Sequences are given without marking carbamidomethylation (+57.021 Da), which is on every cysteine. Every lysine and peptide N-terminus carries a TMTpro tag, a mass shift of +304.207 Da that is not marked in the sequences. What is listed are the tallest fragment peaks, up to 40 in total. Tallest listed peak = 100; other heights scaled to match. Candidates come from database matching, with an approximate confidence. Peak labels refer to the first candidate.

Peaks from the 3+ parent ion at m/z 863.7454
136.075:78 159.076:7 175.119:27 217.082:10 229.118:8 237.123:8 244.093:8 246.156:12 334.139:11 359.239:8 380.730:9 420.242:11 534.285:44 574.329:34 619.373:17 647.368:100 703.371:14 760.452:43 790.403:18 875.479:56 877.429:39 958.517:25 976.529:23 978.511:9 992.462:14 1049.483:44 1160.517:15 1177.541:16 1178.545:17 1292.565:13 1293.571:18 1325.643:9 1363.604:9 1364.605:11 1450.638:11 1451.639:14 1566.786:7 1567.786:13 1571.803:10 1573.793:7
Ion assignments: 136.08 is immonium Y, 159.08 is internal-SA, 175.12 is y1, 217.08 is internal-DT, 229.12 is internal-LD, 244.09 is internal-DQ, 246.16 is y2, 359.24 is y3, 420.24 is b1, 534.29 is b2, 574.33 is y6, 619.37 is a3, 647.37 is b3, 703.37 is y7, 760.45 is b4, 790.40 is y8, 875.48 is b5, 877.43 is y9, 958.52 is b6-H2O, 976.53 is b6, 992.46 is y10, 1049.48 is y11, 1160.52 is y12-NH3, 1177.54 is y12, 1178.55 is y12 M+1, 1292.57 is y13, 1293.57 is y13 M+1, 1363.60 is y14, 1364.61 is y14 M+1, 1450.64 is y15, 1451.64 is y15 M+1
Possible sequences:
1. DNLLDTYSADQGDSSEGGTLAR | firm
Molecular formula: C100[13C]7H170N28[15N]2O44
Monoisotopic mass: 2588.2163 Da
Matched intensity: 90%
Bond coverage: 19 of 21
Taxon: Homo sapiens
Measured neutral mass: 2588.214 Da

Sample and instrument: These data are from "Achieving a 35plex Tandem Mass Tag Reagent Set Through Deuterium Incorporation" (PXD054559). Organism: Homo sapiens. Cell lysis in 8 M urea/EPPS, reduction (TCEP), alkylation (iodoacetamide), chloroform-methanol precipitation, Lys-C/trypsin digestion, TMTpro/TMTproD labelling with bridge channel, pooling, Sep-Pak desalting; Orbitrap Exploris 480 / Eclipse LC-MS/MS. Experimental condition: material: cells. Protein cleavage by trypsin. These are HCD spectra.